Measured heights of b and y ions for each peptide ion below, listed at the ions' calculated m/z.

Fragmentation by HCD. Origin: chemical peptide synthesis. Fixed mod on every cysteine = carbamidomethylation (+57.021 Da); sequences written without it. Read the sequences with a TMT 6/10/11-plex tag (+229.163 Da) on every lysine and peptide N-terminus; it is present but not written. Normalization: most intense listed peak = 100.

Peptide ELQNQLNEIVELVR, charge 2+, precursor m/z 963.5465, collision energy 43
* 175.1190=55 "y1"
* 274.1874=9 "y2"
* 359.2128=100 "b1"
* 387.2714=26 "y3"
* 472.2969=35 "b2"
* 516.3140=7 "y4"
* 600.3555=27 "b3"
* 615.3824=6 "y5"
* 714.3984=14 "b4"
* 728.4665=10 "y6"
* 842.4570=17 "b5"
* 857.5091=3 "y7"
* 955.5410=11 "b6"
* 971.5520=5 "y8"
* 1069.5840=4 "b7"
* 1084.6361=4 "y9"
* 1198.6266=6 "b8"
* 1212.6947=2 "y10"
* 1311.7106=1 "b9"
* 1326.7375=3 "y11"
* 1454.7961=1 "y12"
* 1567.8802=1 "y13"

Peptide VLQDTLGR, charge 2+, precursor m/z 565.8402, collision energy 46
* 175.1190=100 "y1"
* 232.1404=14 "y2"
* 329.2386=70 "b1"
* 345.2245=13 "y3"
* 442.3227=44 "b2"
* 446.2722=75 "y4"
* 561.2991=8 "y5"
* 570.3813=28 "b3"
* 685.4082=70 "b4"
* 689.3577=6 "y6"
* 786.4559=14 "b5"
* 802.4418=19 "y7"

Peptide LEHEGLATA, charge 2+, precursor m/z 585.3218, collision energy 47
* 191.1026=11 "y2"
* 343.2543=21 "b1"
* 369.7028=50 "b4++"
* 398.2136=81 "b5++"
* 454.7556=1 "b6++"
* 472.2969=100 "b2"
* 609.3558=27 "b3"
* 738.3984=5 "b4"
* 795.4199=8 "b5"

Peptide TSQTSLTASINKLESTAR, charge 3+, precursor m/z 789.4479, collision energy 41
* 175.1190=100 "y1"
* 246.1561=16 "y2"
* 331.2179=55 "b1"
* 347.2037=12 "y3"
* 418.2499=36 "b2"
* 434.2358=68 "y4"
* 546.3085=36 "b3"
* 563.2784=13 "y5"
* 574.3353=18 "y8++"
* 647.3562=40 "b4"
* 676.3624=28 "y6"
* 734.3882=63 "b5"
* 845.9906=16 "b12++"
* 847.4723=36 "b6"
* 860.4938=19 "y14++"
* 902.5327=14 "b13++"
* 948.5200=17 "b7"
* 967.0540=18 "b14++"
* 1019.5571=15 "b8"
* 1096.6123=12 "b17++"
* 1106.5891=48 "b9"
* 1418.8164=19 "y11"

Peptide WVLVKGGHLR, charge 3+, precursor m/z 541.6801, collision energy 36
* 175.1190=100 "y1"
* 288.2030=10 "y2"
* 416.2495=21 "b1"
* 448.7850=5 "y6++"
* 498.3192=12 "y7++"
* 515.3179=15 "b2"
* 539.3049=14 "y5"
* 554.8613=28 "y8++"
* 571.3785=10 "b6++"
* 599.8893=36 "b7++"
* 604.3954=38 "y9++"
* 628.4020=11 "b3"
* 668.4187=61 "b8++"
* 724.9608=29 "b9++"
* 727.4704=5 "b4"

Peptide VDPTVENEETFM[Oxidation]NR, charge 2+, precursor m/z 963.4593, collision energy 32
* 175.1190=6 "y1"
* 289.1619=3 "y2"
* 329.2386=17 "b1"
* 444.2656=100 "b2"
* 642.3660=4 "b4"
* 684.3134=2 "y5"
* 741.4344=6 "b5"
* 813.3560=2 "y6"
* 870.4770=6 "b6"
* 984.5200=2 "b7"
* 1056.4415=2 "y8"
* 1113.5625=4 "b8"
* 1185.4841=1 "y9"
* 1242.6051=4 "b9"
* 1343.6528=2 "b10"
* 1482.6530=11 "y12"
* 1490.7212=1 "b11"
* 1597.6799=2 "y13"